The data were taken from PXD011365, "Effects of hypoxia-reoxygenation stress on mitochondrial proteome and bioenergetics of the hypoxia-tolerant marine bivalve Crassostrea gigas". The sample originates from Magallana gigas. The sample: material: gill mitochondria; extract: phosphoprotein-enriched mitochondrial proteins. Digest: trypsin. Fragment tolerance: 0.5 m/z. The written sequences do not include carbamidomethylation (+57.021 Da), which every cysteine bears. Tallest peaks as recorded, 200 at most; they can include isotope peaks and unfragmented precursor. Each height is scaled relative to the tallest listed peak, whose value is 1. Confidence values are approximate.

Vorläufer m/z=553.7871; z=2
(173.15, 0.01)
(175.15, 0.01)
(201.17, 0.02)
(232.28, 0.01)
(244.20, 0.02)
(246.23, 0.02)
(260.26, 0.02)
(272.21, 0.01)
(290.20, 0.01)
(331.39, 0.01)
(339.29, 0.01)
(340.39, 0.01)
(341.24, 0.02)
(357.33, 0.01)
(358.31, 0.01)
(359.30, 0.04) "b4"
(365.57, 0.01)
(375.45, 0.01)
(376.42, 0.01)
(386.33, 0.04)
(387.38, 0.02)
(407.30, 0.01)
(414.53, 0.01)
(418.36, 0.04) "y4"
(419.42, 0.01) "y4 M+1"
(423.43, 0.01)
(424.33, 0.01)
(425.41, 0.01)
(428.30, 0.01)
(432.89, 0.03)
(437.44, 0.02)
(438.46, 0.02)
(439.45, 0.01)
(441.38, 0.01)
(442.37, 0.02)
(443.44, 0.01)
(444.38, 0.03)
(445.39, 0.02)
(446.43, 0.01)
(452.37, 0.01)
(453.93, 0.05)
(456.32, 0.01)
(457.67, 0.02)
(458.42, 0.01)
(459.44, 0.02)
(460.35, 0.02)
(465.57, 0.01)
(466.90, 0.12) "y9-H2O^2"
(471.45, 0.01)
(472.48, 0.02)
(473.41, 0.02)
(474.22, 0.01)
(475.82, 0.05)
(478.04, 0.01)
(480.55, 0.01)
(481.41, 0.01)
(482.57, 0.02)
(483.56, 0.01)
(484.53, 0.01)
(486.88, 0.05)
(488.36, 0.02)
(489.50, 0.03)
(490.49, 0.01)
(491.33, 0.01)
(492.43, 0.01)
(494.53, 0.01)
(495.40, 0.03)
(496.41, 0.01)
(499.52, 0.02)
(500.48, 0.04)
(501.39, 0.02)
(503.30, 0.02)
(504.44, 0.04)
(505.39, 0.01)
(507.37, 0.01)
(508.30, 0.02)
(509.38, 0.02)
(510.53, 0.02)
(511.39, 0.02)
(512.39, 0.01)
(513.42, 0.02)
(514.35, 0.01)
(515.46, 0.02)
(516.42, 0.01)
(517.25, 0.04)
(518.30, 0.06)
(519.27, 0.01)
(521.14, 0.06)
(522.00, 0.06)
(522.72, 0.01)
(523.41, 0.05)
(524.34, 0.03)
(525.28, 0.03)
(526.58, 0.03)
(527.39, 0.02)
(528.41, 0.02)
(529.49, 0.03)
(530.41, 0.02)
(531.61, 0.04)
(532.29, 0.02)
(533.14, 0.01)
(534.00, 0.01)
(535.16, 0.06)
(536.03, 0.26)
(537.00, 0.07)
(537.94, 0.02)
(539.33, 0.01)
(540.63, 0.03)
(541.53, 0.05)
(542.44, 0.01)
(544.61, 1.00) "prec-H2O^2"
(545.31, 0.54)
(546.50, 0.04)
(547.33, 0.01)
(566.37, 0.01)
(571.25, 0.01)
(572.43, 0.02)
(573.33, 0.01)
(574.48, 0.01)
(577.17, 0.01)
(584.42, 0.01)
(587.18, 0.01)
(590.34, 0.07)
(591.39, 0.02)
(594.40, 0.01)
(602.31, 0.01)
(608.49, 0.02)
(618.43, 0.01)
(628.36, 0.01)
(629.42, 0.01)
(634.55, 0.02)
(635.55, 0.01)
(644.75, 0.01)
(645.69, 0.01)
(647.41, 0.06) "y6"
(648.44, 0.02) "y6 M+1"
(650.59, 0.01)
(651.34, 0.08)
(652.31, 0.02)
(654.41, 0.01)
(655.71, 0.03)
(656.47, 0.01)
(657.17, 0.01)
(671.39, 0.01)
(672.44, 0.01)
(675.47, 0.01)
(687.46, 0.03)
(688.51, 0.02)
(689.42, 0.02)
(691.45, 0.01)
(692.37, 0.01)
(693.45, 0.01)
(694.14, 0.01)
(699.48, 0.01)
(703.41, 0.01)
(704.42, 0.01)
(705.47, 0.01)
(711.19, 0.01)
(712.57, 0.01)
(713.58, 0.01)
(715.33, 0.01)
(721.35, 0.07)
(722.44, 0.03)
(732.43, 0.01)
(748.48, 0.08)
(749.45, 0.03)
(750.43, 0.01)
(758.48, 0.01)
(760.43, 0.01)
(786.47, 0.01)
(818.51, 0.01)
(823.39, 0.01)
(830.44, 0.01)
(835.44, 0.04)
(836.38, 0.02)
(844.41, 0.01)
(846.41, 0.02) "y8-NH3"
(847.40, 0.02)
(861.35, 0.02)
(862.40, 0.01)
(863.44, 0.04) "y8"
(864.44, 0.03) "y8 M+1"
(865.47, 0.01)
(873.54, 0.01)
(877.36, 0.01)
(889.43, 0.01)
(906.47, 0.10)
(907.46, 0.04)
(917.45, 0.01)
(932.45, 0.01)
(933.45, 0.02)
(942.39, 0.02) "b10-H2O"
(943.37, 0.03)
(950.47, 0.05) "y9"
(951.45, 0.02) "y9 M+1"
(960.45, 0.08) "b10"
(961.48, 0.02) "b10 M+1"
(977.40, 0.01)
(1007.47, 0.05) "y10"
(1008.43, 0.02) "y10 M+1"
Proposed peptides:
- VGSDTTQSAIK: 99%
Mods: none | Molecular formula: C45H79N13O19 | Monoisotopic mass: 1105.5615 Da | Precursor mass error: -1.7 ppm | Share of listed intensity explained: 28% | Measured neutral mass: 1105.560 Da | Order not fixed by the main ion series: T6-Q7, S8-I10